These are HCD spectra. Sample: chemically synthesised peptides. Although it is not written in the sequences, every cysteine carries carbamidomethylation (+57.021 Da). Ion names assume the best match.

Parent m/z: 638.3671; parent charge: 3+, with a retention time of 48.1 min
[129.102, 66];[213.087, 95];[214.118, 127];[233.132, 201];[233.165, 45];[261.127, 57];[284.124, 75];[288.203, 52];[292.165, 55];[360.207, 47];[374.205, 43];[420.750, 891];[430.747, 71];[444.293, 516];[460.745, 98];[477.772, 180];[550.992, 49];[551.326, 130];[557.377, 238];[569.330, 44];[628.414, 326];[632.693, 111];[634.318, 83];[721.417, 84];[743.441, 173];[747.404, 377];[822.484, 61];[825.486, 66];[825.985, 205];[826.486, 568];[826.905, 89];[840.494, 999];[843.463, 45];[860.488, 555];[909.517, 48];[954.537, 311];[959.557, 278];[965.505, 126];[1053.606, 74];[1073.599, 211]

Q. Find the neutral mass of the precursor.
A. The calculation (m/z − 1.00728) × 3 returns 1912.079 Da.

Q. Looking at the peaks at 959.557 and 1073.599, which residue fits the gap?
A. Difference 114.042, in line with asparagine (N) (residue mass 114.043).

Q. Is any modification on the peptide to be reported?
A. No.

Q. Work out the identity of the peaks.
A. y2 +LR 288.203, y4 +GV 444.293, y5 +L 557.377, y6 +A 628.414, y7 +D 743.441, y8 +P 840.494, y8(2+) 420.750, y9 +N 954.537, y9(2+) 477.772, y10 +V 1053.606, b2 +YK 292.165, b5 +VQD 634.318, b6 +I 747.404, b6(2+) 374.205, b7 +I 860.488, b7(2+) 430.747, b8 +V 959.557, b9 +N 1073.599, y8-H2O 822.484, b7-NH3 843.463, prec-NH3(3+) 632.693, internal PD 213.087, internal VN 214.118, internal PDA 284.124

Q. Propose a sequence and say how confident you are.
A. YKVQDIIVNPDALGVLR 0.99

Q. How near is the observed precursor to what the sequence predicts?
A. Calc. m/z 638.3667, error +0.7 ppm.

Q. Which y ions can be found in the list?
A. y2, y4, y5, y6, y7, y8, y9 and y10.